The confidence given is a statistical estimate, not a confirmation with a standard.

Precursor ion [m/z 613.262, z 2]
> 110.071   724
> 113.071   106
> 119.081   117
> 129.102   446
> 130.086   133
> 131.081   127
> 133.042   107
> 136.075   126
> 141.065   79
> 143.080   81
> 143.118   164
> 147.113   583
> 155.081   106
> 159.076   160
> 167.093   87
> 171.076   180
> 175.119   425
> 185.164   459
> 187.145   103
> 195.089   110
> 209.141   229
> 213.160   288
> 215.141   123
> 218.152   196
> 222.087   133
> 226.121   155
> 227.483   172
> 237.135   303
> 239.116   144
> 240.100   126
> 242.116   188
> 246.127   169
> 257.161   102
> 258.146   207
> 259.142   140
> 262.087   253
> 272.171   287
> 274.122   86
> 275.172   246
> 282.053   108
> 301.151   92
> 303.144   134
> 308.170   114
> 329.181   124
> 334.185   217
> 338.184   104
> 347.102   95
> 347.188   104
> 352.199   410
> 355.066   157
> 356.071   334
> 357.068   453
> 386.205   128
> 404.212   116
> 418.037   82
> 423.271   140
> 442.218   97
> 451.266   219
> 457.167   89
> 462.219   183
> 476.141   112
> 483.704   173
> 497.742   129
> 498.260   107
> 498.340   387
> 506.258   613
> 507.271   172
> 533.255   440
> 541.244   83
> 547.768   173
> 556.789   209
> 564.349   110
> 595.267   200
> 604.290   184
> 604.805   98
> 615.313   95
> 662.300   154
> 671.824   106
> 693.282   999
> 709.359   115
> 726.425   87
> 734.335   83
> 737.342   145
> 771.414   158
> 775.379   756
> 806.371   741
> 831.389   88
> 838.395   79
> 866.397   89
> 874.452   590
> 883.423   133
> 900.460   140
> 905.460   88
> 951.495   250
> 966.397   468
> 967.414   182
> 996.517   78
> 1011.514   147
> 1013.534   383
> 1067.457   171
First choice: ASTC[Carbamidomethyl]LC[Carbamidomethyl]ADEAK
Confidence: secure, 99%
Alternatives: none
Formula: C47H80N14O20S2 | Theoretical neutral mass: 1224.5115 Da | Intensity explained: 22% | Cleavages seen: 8 of 10 | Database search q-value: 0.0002 | Protein's organism: Bos taurus | Measured neutral mass: 1224.509 Da | Order not fixed by the main ion series: A1-S2, L5-C6
Ion assignments: 129.102 (y1-H2O); 130.086 (y1-NH3); 131.081 (a2); 133.042 (imm C(cam)); 141.065 (b2-H2O); 147.113 (y1); 159.076 (b2); 218.152 (y2); 242.116 (b3-H2O); 329.181 (y3-H2O); 347.102 (int(C[Carbamidomethyl]AD)); 347.188 (y3); 462.219 (y4); 476.141 (int(C[Carbamidomethyl]ADE)); 483.704 (y8++); 533.255 (y5); 806.371 (y7); 966.397 (y8); 1067.457 (y9)
Likely co-fragmented peptide: LTHVLEEEQK/2 at m/z 613.32, with 215.141 (b2); 275.172 (y2); 352.199 (b3); 404.212 (y3); 451.266 (b4); 564.349 (b5); 662.300 (y5); 775.379 (y6); 874.452 (y7); 1011.514 (y8)

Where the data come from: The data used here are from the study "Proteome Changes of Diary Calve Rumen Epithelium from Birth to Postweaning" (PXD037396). The biological source of the sample is Bos taurus. Sample details: strain: Holstein; material: rumen epithelium. Digestion: trypsin. Acquired on Q Exactive HF with HCD.